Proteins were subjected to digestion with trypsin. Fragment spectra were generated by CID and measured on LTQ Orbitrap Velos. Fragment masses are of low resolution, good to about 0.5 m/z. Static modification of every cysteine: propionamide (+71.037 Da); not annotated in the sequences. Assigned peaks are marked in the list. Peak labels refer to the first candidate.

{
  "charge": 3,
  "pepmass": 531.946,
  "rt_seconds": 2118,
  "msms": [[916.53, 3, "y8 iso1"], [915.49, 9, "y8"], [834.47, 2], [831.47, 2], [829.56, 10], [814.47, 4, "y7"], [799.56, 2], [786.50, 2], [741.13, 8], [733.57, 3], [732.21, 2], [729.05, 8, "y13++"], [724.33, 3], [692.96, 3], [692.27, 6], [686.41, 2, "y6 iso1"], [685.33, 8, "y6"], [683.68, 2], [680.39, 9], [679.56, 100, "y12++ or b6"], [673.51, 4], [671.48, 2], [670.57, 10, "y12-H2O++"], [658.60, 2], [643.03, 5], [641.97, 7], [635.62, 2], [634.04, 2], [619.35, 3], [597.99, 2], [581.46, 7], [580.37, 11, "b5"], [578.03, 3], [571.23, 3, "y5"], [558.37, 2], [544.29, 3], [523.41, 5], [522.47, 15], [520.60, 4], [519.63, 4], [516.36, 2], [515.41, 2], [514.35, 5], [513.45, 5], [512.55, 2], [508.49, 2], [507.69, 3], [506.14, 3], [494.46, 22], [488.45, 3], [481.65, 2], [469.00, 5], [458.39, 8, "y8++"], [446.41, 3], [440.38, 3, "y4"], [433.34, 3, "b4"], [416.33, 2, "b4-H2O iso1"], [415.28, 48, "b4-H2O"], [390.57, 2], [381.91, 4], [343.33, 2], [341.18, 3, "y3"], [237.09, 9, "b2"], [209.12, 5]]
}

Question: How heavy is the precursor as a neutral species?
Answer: 1592.816 Da, obtained as 3 × (m/z − 1.00728).

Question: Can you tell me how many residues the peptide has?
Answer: It contains 14 residues.

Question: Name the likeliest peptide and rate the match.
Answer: HVPVFVTENMVGHK, 0.99

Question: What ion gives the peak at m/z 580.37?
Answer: Ion b5 is the peak at m/z 580.37: the first 5 residues (HVPVF), charge 1+.

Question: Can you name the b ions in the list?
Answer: b2, b4 and b5.

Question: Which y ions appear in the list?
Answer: y3, y4, y5, y6, y7, y8 and y13.

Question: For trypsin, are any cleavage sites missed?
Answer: There are none.